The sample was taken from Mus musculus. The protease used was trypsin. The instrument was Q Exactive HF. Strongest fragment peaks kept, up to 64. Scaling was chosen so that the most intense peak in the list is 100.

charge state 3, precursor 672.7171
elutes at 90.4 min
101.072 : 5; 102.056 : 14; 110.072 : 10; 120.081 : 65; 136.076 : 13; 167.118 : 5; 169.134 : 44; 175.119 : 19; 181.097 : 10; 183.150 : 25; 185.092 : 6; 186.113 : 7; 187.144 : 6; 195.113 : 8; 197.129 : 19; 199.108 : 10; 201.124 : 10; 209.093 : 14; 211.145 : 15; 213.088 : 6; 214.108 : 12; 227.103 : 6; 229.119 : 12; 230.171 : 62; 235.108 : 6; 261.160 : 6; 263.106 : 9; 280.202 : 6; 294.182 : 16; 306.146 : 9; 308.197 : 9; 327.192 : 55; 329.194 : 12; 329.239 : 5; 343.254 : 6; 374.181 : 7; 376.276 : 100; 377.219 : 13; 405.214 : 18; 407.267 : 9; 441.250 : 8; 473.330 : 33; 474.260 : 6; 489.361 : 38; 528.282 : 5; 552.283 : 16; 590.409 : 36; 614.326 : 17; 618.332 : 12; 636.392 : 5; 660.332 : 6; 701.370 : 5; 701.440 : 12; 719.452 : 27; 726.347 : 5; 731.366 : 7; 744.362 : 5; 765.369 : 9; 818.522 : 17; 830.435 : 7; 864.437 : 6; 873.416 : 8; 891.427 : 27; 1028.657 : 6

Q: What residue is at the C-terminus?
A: Lysine, written K.

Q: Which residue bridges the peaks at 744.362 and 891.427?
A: Difference 147.065, in line with phenylalanine (F) (residue mass 147.068).

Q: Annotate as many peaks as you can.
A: 376.276 (y1 +K(+229.16)) | 489.361 (y2 +L) | 590.409 (y3 +T) | 719.452 (y4 +E) | 818.522 (y5 +V) | 1028.657 (y7 +PI) | 227.103 (b2 +EP) | 744.362 (b7) | 891.427 (b8 +F) | 701.440 (y4-H2O) | 209.093 (b2-H2O) | 306.146 (b3-H2O) | 405.214 (b4-H2O) | 552.283 (b5-H2O) | 726.347 (b7-H2O) | 873.416 (b8-H2O) | 102.056 (a1) | 199.108 (a2) | 167.118 (PP-CO internal) | 169.134 (PV-CO internal) | 183.150 (PI-CO internal) | 195.113 (PP internal) | 197.129 (PV internal) | 201.124 (VE-CO internal) | 211.145 (PI internal) | 229.119 (VE internal) | 235.108 (FS internal) | 294.182 (PPV internal) | 308.197 (PPI internal) | 407.267 (PPIV internal) | 441.250 (PPVF internal) | 528.282 (PPVFS internal) | 120.081 (immonium F) | 230.171 (intact tag)

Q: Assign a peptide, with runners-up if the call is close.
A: EPPVFSSFPPIVETLK(+229.16)
Estimated probability: 0.99

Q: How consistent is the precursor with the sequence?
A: Taking 672.7133 as the calculated m/z, the error equals +5.6 ppm.